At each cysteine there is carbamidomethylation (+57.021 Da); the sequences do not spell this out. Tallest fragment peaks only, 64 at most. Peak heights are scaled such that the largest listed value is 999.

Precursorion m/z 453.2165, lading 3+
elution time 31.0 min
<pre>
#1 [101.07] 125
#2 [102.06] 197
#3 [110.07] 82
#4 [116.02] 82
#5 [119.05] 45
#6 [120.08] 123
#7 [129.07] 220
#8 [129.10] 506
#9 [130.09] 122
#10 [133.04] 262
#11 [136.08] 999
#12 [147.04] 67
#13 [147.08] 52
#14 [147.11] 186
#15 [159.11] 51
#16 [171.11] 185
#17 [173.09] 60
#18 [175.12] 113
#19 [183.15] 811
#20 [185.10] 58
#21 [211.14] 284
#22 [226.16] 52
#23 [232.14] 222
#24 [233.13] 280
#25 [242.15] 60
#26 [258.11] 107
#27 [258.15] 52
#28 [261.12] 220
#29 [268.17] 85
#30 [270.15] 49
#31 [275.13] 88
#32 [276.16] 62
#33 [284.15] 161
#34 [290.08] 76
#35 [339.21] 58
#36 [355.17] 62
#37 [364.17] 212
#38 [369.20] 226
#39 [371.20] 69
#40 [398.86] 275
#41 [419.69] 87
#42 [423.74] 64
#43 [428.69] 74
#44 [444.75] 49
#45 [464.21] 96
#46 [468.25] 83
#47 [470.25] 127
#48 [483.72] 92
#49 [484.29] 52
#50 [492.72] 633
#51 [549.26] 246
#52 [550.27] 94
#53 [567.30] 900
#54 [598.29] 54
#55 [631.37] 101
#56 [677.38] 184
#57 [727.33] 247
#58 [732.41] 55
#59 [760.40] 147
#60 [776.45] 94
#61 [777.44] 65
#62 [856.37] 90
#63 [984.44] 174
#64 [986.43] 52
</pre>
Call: YPIGAECPTHGR (0.99)
Modifications: only the fixed ones
Formula: C58H88N18O18S
Monoisotopic mass: 1356.6245 Da
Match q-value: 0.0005
Cleavage: one end was not made by the enzyme
Fragment annotation: 101.07 = internal GA-CO | 102.06 = imm(E) | 110.07 = imm(H) | 129.07 = internal GA | 133.04 = imm(C(cam)) | 136.08 = imm(Y) | 171.11 = internal IG | 175.12 = y1 | 183.15 = internal PI-CO | 185.10 = y3 2+ | 211.14 = internal PI | 232.14 = y2 | 233.13 = a2 | 242.15 = internal IGA | 258.11 = internal GAE | 261.12 = b2 | 268.17 = internal PIG | 284.15 = y5 2+ | 290.08 = internal EC | 339.21 = internal PIGA | 355.17 = y6-H2O 2+ | 364.17 = y6 2+ | 369.20 = y3 | 398.86 = y11 3+ | 419.69 = y7-H2O 2+ | 428.69 = y7 2+ | 464.21 = y8 2+ | 468.25 = internal PIGAE | 470.25 = y4 | 483.72 = y9-H2O 2+ | 492.72 = y9 2+ | 549.26 = y10 2+ | 550.27 = y5-NH3 | 567.30 = y5 | 727.33 = y6 | 856.37 = y7 | 984.44 = y9

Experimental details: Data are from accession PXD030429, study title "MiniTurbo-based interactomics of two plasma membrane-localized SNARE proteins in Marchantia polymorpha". The sample was obtained from Marchantia polymorpha. Digestion enzyme: trypsin. These are HCD spectra acquired on Q Exactive.